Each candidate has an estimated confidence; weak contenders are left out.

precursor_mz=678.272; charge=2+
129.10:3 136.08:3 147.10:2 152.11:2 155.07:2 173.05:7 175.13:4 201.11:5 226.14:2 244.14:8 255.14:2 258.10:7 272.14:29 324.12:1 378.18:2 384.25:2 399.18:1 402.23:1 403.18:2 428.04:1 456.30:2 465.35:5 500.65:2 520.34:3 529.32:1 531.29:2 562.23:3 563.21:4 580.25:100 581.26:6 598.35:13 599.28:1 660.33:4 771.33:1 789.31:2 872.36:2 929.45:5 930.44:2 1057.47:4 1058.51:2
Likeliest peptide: AEGAGT[Phospho]EEEGTPK (firm)
Molecular formula: C51H83N14O27P; Share of listed intensity explained: 32%; Backbone bonds with an ion: 7 of 12; Neutral mass: 1354.529 Da; Order not shown by the fragments: A1-E2, A4-E7, G10-T11
Marked peaks: 129.10 y1-18, 147.10 y1, 173.05 a2, 201.11 b2, 226.14 y2-18, 244.14 y2, 258.10 b3, 384.25 y4-18, 402.23 y4, 465.35 y9-98^2, 500.65 y10-98^2, 531.29 y5, 598.35 b7-98, 599.28 b7-98+i, 660.33 y6, 771.33 y7-18, 872.36 y8-98, 929.45 y9-98, 930.44 y9-98+i, 1057.47 y11-98, 1058.51 y11-98+i

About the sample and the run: The sample was prepared from Mus musculus. Which instrument? Orbitrap Fusion Lumos. Fragments were measured at unit resolution, so match them within 0.5 m/z.